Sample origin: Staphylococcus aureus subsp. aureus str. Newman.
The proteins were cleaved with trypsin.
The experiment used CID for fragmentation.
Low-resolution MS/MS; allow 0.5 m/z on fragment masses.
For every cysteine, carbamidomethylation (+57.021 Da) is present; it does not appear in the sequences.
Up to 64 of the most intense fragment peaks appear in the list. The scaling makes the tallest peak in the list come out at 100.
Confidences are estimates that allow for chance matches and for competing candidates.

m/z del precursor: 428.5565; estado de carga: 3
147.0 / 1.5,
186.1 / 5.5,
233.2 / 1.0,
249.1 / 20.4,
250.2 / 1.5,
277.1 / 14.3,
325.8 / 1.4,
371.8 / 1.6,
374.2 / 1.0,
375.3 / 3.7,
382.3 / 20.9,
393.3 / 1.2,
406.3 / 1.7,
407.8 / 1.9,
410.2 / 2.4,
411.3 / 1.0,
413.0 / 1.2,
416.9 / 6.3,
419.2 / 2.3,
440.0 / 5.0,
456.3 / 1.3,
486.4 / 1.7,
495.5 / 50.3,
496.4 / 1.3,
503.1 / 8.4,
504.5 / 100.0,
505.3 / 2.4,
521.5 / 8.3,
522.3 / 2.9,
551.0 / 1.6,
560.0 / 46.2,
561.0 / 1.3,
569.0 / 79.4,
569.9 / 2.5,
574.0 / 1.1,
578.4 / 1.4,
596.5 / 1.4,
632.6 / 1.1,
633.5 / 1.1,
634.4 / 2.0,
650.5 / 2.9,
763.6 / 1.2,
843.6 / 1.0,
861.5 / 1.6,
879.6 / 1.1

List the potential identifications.
FEEDLFKVEK
Match confidence: 99%

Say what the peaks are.
504.5 → y8^2
569.0 → y9^2
495.5 → y8-18^2
560.0 → y9-18^2
382.3 → y6^2 or b6-18^2
249.1 → a2
277.1 → b2
503.1 → b4-18 or y4
521.5 → b4
440.0 → y7^2
375.3 → y3
522.3 → b4+i
650.5 → y5

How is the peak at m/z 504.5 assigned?
m/z 504.5 is y8^2: the last 8 residues (EDLFKVEK), charge 2+.

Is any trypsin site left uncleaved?
1, located after K7.